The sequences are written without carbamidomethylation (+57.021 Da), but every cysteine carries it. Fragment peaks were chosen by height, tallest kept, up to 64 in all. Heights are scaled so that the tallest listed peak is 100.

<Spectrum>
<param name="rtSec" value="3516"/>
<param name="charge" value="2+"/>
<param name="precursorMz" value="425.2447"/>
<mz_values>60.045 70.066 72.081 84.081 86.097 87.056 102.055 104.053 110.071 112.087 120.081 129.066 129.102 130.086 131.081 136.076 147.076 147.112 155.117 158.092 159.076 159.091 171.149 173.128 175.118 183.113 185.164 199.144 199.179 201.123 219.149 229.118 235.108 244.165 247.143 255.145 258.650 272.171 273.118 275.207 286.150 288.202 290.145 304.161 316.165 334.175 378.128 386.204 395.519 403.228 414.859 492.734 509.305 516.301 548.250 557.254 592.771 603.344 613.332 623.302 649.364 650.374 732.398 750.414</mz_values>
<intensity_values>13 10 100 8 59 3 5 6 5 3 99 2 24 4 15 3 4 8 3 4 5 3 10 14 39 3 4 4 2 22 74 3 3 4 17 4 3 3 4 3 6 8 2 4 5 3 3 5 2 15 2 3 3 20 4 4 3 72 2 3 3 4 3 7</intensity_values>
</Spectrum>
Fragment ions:
m/z 175.118: y_1
m/z 290.145: y_2
m/z 403.228: y_3
m/z 603.344: y_5
m/z 750.414: y_6
m/z 247.143: b_2
m/z 334.175: b_3
m/z 158.092: y_1-NH3
m/z 273.118: y_2-NH3
m/z 386.204: y_3-NH3
m/z 732.398: y_6-H2O
m/z 316.165: b_3-H2O
m/z 219.149: a_2
m/z 173.128: internal SI-CO
m/z 183.113: internal SI-H2O
m/z 201.123: internal SI
m/z 229.118: internal LD
m/z 235.108: internal FS
m/z 60.045: immonium S
m/z 72.081: immonium V
m/z 86.097: immonium L/I
m/z 112.087: immonium R-NH3
m/z 120.081: immonium F
Sequence: VFSILDR [99%]
Modifications: none
Precursor error: -0.9 ppm
Intensity explained: 72%
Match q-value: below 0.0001

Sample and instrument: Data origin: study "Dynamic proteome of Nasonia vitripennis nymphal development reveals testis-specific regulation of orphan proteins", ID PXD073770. Organism: Nasonia vitripennis. Cleaved with trypsin. The experiment used Q Exactive HF as its mass spectrometer.